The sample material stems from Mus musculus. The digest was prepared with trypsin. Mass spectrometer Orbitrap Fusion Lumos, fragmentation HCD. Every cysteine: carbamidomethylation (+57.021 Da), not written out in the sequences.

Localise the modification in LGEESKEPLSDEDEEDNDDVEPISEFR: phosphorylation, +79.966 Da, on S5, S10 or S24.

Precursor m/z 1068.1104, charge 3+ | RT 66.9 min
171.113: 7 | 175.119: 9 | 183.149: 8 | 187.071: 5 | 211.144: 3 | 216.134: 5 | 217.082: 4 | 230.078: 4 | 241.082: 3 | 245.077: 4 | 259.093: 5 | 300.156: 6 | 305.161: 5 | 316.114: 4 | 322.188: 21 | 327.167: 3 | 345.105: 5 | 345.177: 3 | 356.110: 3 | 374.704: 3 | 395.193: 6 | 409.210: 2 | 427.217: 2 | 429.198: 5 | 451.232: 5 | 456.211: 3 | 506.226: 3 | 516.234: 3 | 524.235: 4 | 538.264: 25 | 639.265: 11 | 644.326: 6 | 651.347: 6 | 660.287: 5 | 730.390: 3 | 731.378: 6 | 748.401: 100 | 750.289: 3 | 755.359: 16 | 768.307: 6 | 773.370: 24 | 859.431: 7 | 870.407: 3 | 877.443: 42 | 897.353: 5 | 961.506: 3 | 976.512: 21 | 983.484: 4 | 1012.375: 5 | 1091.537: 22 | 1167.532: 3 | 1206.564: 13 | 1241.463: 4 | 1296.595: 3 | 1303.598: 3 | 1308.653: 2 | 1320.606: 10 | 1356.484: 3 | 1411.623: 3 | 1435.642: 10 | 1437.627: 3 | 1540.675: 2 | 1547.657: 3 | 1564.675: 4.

The modification is located at S10, i.e. LGEESKEPLS[Phospho]DEDEEDNDDVEPISEFR. The signal assigned to b5 at 516.234, b6 at 644.326 and b7 at 773.370 is compatible with S10 and not with S5. The evidence from y4 at 538.264, y6 at 748.401 and y7 at 877.443 fits S10 and not S24.

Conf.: 0.99
Ion assignments:
748.401	y6
877.443	y7
538.264	y4
773.370	b7
1091.537	y9
976.512	y8
322.188	y2
755.359	b7-H2O
1206.564	y10
1435.642	y12
1320.606	y11
175.119	y1
183.149	int(PL-CO)
859.431	y7-H2O
171.113	b2
731.378	y6-NH3
300.156	b3
644.326	b6
651.347	y5
451.232	y3
187.071	int(GE)
216.134	int(SK)
429.198	b4
345.105	int(DND)
259.093	int(EE)
305.161	y2-NH3
316.114	int(GEE)
245.077	int(DE)
217.082	int(ES)
230.078	int(DN)
1564.675	y13
516.234	b5
730.390	y6-H2O
374.704	y6^2
241.082	int(EE-H2O)
1411.623	b13-H3PO4
327.167	int(ESK-H2O)
345.177	int(ESK)
211.144	int(PL)
1547.657	y13-NH3
1296.595	b12-H3PO4
427.217	int(EPIS)
1540.675	b14-H3PO4